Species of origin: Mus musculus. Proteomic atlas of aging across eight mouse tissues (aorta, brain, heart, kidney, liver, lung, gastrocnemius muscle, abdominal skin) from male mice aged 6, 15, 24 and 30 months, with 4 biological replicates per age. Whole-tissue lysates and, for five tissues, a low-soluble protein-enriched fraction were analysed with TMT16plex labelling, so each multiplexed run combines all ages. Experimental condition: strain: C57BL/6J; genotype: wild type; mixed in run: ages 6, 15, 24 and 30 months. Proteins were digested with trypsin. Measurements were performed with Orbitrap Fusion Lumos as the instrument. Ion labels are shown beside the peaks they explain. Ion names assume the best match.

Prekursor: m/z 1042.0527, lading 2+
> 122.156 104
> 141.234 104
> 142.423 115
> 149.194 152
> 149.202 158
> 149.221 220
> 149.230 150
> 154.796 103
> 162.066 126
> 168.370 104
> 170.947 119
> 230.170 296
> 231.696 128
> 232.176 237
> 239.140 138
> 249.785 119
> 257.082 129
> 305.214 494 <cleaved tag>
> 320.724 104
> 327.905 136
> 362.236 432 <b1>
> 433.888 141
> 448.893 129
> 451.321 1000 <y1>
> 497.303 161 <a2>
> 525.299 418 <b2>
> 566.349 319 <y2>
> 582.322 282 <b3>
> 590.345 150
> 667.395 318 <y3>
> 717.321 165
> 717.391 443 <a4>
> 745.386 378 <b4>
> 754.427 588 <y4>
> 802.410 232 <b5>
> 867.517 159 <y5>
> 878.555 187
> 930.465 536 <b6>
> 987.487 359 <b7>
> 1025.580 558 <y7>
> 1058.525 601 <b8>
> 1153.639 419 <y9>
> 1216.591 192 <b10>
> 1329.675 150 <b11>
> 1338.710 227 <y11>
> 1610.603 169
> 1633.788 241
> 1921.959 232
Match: [TMTpro]-GYGYGQGAGTLSTDK[TMTpro] - high
Mods: a TMTpro tag on the N-terminus and a TMTpro tag on K15
Elemental formula: C79[13C]14H145N19[15N]4O30
Calculated mass: 2082.0879 Da
Mass error: +1.4 ppm
Intensity explained: 67%
Bonds covered: 13 of 14
Stretches of unproven order: G9-T10